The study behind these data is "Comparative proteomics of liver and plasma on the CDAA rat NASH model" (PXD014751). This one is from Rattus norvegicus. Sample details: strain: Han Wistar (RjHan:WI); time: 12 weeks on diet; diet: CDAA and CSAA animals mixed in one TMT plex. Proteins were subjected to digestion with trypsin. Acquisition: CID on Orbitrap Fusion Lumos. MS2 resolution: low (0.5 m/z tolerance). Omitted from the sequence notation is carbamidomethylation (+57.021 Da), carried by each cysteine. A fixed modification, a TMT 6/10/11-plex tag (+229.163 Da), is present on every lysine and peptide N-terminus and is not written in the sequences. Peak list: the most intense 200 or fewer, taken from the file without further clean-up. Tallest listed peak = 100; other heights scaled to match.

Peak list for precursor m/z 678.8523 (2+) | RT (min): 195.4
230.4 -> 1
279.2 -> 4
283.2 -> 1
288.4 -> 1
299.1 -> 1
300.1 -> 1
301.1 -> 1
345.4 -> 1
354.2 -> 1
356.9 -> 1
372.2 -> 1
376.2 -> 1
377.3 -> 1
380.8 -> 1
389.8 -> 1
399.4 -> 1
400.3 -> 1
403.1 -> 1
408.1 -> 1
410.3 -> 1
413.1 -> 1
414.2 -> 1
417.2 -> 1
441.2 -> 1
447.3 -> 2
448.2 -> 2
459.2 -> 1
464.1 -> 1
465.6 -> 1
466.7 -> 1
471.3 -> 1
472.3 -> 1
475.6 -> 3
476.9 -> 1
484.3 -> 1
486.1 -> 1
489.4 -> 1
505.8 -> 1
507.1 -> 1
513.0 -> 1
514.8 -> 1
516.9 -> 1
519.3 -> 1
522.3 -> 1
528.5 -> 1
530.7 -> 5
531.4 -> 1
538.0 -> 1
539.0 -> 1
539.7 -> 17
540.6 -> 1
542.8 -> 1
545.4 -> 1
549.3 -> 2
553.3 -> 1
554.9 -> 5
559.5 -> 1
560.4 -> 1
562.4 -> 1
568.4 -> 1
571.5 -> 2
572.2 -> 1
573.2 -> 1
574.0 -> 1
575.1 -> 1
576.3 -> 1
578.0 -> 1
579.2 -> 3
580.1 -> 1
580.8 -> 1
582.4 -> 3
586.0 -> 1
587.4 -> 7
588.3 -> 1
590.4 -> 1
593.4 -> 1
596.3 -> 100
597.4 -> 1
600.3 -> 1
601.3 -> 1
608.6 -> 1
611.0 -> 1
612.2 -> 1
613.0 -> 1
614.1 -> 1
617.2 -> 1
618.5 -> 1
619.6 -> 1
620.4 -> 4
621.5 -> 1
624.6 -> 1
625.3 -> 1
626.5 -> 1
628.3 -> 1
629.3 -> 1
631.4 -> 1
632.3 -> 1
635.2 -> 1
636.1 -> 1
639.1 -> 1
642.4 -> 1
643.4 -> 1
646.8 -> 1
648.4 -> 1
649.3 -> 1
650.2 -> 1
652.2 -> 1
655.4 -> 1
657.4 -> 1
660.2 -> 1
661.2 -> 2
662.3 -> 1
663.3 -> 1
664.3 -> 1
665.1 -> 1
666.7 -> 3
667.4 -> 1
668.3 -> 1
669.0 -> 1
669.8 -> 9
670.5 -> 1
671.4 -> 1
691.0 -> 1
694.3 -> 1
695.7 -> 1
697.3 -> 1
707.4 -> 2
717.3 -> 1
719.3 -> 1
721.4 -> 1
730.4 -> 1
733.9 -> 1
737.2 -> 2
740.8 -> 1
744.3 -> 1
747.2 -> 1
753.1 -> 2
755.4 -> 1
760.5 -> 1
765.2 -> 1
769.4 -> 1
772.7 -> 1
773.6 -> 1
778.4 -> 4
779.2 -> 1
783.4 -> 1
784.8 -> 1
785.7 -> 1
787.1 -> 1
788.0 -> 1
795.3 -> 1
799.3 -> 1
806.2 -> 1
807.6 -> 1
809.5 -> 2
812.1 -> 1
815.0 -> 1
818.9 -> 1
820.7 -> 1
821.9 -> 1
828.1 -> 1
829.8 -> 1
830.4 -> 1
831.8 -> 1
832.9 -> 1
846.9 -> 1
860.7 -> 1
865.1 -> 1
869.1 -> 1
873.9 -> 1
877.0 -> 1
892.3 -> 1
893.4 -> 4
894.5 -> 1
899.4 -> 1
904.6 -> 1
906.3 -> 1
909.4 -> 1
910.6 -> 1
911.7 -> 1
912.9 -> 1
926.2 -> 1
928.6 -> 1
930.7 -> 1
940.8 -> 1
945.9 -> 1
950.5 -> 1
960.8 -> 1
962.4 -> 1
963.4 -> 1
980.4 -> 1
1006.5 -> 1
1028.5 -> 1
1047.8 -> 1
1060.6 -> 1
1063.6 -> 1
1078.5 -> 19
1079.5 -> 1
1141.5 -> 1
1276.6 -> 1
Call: FATASADGQIF [confident, 99%]
PTMs: only the fixed ones | Calculated monoisotopic mass: 1355.6924 Da | Matched intensity: 18% | Backbone bonds with an ion: 5 of 10 | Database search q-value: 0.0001 | Protein's organism: Rattus norvegicus | Observed mass: 1355.690 Da | Cleavage: one end was not made by the enzyme
Fragment assignments:
| m/z | ion |
|---|---|
| 279.2 | y2 |
| 579.2 | y5 |
| 580.1 | y5 isotope |
| 620.4 | b4 |
| 621.5 | b4 isotope |
| 669.8 | p-H2O(2+) |
| 707.4 | b5 |
| 778.4 | b6 |
| 779.2 | b6 isotope |
| 893.4 | b7 |
| 894.5 | b7 isotope |
| 1078.5 | b9 |
| 1079.5 | b9 isotope |